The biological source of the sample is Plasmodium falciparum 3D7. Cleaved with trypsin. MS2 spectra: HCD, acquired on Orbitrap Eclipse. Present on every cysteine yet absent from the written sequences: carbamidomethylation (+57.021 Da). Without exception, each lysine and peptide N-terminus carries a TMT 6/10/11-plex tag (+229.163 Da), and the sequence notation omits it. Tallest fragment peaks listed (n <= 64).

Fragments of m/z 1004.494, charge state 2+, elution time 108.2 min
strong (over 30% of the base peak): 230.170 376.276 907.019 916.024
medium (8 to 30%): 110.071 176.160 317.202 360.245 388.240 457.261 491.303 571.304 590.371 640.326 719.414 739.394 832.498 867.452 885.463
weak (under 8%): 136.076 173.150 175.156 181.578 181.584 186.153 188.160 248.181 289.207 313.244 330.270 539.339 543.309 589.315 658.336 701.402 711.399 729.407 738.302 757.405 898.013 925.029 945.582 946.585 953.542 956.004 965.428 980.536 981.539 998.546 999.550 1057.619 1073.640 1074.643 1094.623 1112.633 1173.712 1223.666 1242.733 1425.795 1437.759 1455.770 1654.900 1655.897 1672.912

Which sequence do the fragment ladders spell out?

At charge 2+, a precursor m/z of 1004.494 gives a neutral mass of 2006.973 Da.

y ions, from the C-terminus, starting at water plus a proton (19.018):
y1 376.276: +357.258 = K(+229.16)
y2 491.303: +115.027 = D
y3 590.371: +99.068 = V
y4 719.414: +129.043 = E
y5 832.498: +113.084 = L/I
y6 945.582: +113.084 = L/I
y7 1073.640: +128.058 = Q
Delta mass, final y ion to intact peptide (MH+): 934.34 = residues left unassigned

From the N-terminus, the b series, with one proton (1.007) as its origin:
b1 317.202: +316.195 = S with the terminal +229.16
b2 388.240: +71.038 = A

From b 388.240, y 1073.640 and the neutral mass: 547.11 = residues left unassigned

So far the sequence reads SA[547.11 Da]QLLEVDK, with masses in place of the unread parts. Each L may be isoleucine.

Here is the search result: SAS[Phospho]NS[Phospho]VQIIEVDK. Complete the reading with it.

S[Phospho]NS[Phospho]V accounts for the 547.11 gap (calc. 547.108).
Total: 2006.973 Da calculated, 2006.973 Da from the precursor.

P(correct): 99%
Fragment ions: 230.170 = whole tag | 376.276 = y1 | 317.202 = b1 | 491.303 = y2 | 719.414 = y4 | 388.240 = b2 | 457.261 = b3-H3PO4 | 590.371 = y3 | 571.304 = b4-H3PO4 | 832.498 = y5 | 360.245 = a2 | 946.585 = y6 isotope | 289.207 = a1 | 945.582 = y6 | 1073.640 = y7 | 738.302 = b5-H3PO4 | 965.428 = b7-H3PO4 | 701.402 = y4-H2O